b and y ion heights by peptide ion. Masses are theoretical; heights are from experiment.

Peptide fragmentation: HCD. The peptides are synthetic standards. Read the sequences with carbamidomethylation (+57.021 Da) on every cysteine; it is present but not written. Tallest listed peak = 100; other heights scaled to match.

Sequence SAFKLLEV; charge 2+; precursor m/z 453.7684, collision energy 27
(748.460,100.0) [y(6)]
(118.086,68.0) [y(1)]
(159.076,65.0) [b(2)]
(789.451,54.0) [b(7)]
(660.408,44.0) [b(6)]
(547.324,30.0) [b(5)]
(601.392,24.0) [y(5)]
(247.129,11.0) [y(2)]
(434.240,8.0) [b(4)]
(819.497,6.0) [y(7)]
(306.145,5.0) [b(3)]
(395.229,5.0) [b(7)(2+)]
(374.734,4.0) [y(6)(2+)]
(473.297,4.0) [y(4)]
(360.213,3.0) [y(3)]
(330.708,2.0) [b(6)(2+)]
(410.252,2.0) [y(7)(2+)]

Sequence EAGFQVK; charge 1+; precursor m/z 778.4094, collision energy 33
(258.108,100.0) [b(3)]
(405.177,97.7) [b(4)]
(533.235,96.5) [b(5)]
(246.181,71.8) [y(2)]
(578.330,58.8) [y(5)]
(374.240,56.5) [y(3)]
(649.367,41.2) [y(6)]
(147.113,37.6) [y(1)]
(521.308,32.9) [y(4)]
(201.087,23.5) [b(2)]
(632.304,21.2) [b(6)]

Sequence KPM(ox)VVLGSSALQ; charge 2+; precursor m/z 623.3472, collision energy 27
(147.076,100.0) [y(1)]
(986.534,98.0) [b(10)]
(1099.618,89.0) [b(11)]
(260.160,47.0) [y(2)]
(915.497,13.0) [b(9)]
(684.411,10.0) [b(6)]
(493.771,9.0) [b(10)(2+)]
(571.327,7.0) [b(5)]
(828.465,7.0) [b(8)]
(458.252,4.0) [b(9)(2+)]
(550.313,4.0) [b(11)(2+)]
(741.433,4.0) [b(7)]
(331.198,3.0) [y(3)]
(472.259,3.0) [b(4)]
(675.367,3.0) [y(7)]
(371.220,2.0) [b(7)(2+)]
(414.736,2.0) [b(8)(2+)]
(418.230,2.0) [y(4)]
(562.283,2.0) [y(6)]
(226.155,1.0) [b(2)]

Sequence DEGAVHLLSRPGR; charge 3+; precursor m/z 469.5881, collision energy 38
(468.280,100.0) [y(8)(2+)]
(581.844,92.0) [y(11)(2+)]
(399.751,43.0) [y(7)(2+)]
(517.815,41.0) [y(9)(2+)]
(245.077,38.0) [b(2)]
(302.098,33.0) [b(3)]
(329.193,26.0) [y(3)]
(175.119,20.0) [y(1)]
(553.333,17.0) [y(10)(2+)]
(343.209,16.0) [y(6)(2+)]
(685.410,16.0) [y(6)]
(798.494,14.0) [y(7)]
(572.326,9.0) [y(5)]
(373.135,7.0) [b(4)]
(286.667,4.0) [y(5)(2+)]
(646.365,4.0) [y(12)(2+)]
(935.553,4.0) [y(8)]
(165.100,2.0) [y(3)(2+)]
(485.294,1.0) [y(4)]

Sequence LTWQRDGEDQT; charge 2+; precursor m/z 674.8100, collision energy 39
(1101.496,100.0) [b(9)]
(120.066,65.7) [y(1)]
(1134.481,64.2) [y(9)]
(215.139,62.7) [b(2)]
(986.469,35.8) [b(8)]
(948.402,34.3) [y(8)]
(820.343,31.3) [y(7)]
(1235.529,22.4) [y(10)]
(800.405,20.9) [b(6)]
(685.378,17.9) [b(5)]
(248.124,11.9) [y(2)]
(857.426,10.4) [b(7)]
(1229.555,7.5) [b(10)]
(343.193,3.0) [b(5)(2+)]
(401.218,3.0) [b(3)]
(429.217,3.0) [b(7)(2+)]
(529.277,3.0) [b(4)]